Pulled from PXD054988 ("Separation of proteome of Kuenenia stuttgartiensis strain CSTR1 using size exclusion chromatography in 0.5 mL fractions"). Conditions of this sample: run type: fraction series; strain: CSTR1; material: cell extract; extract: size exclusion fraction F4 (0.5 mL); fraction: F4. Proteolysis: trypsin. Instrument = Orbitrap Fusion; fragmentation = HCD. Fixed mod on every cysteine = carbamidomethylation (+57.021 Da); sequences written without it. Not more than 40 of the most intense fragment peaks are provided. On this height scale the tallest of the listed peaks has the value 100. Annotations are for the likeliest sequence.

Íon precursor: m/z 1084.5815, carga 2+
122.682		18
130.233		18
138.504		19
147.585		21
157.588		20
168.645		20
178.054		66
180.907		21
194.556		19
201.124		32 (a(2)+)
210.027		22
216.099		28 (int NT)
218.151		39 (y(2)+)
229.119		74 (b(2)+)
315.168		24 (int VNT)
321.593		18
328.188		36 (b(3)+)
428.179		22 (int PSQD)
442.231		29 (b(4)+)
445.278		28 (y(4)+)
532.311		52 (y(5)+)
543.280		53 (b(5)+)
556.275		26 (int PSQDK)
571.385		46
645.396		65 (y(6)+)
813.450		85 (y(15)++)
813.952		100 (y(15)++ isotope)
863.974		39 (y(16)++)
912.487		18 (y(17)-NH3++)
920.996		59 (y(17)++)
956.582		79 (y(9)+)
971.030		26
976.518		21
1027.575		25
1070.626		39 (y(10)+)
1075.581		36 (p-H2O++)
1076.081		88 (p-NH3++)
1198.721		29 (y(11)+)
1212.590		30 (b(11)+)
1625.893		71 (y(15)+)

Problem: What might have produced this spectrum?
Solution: DLVNTPSQDKNPTILSNIAK (confidence 99%)

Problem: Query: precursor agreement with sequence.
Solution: m/z (calc) = 1084.5815; error = 0.0 ppm.

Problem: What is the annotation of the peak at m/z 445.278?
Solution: It is y(4)+ at m/z 445.278: the last 4 residues (NIAK), charge 1+.